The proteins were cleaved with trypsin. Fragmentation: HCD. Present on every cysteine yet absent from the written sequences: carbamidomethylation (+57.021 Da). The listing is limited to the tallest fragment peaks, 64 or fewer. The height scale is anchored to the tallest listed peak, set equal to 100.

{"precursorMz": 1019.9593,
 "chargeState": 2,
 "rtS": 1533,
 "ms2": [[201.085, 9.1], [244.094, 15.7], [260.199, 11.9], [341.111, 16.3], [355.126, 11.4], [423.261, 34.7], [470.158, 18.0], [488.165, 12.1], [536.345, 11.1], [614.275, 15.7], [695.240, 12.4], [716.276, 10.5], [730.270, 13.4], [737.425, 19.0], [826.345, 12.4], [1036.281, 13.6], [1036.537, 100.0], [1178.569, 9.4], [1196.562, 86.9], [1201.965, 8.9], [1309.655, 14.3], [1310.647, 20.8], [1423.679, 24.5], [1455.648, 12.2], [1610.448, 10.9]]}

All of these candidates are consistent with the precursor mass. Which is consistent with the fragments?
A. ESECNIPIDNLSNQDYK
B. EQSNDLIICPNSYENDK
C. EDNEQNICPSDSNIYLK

Candidate C, EDNEQNICPSDSNIYLK.

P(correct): 99%
What each peak is: internal NE (244.094); y2 (260.199); b3-H2O (341.111); y3 (423.261); b4-H2O (470.158); b4 (488.165); y4 (536.345); b6 (730.270); y6 (737.425); y9 (1036.537); y10-H2O (1178.569); y10 (1196.562); y11 (1309.655); y12 (1423.679)